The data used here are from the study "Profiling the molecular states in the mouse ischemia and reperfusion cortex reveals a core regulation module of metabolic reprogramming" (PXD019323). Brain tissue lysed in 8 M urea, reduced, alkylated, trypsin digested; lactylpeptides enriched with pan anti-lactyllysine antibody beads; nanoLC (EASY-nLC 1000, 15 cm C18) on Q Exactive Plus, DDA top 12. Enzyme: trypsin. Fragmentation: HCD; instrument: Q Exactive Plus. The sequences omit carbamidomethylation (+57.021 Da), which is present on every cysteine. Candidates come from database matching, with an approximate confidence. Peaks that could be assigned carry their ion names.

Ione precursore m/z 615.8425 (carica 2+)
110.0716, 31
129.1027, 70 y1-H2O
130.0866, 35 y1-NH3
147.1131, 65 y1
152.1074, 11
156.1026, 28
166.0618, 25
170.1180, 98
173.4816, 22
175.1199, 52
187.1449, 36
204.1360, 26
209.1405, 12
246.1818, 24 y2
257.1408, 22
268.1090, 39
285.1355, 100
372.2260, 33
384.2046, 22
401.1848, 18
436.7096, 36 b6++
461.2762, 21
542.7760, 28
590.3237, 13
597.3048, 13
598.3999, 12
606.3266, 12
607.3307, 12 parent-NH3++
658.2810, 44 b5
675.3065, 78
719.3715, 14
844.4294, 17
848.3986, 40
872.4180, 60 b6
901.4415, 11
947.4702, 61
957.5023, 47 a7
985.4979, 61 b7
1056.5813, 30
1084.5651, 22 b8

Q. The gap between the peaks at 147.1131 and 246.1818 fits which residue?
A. Taking the difference yields 99.0687, in agreement with valine (V), residue mass 99.0684.

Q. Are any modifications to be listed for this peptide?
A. Yes, it carries hydroxyisobutyrylation on K6.

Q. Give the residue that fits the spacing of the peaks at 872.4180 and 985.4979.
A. Difference 113.0799, in line with leucine or isoleucine (L/I) (residue mass 113.0841).

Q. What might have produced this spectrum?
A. REDEQK(+86.04)LVK
How sure: 0.90
Also possible: nothing close

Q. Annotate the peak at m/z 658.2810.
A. The ion at m/z 658.2810 is b5, corresponding to the first 5 residues (REDEQ), charge 1+.

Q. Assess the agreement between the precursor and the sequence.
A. Theoretical m/z 615.8381; mass error +7.2 ppm.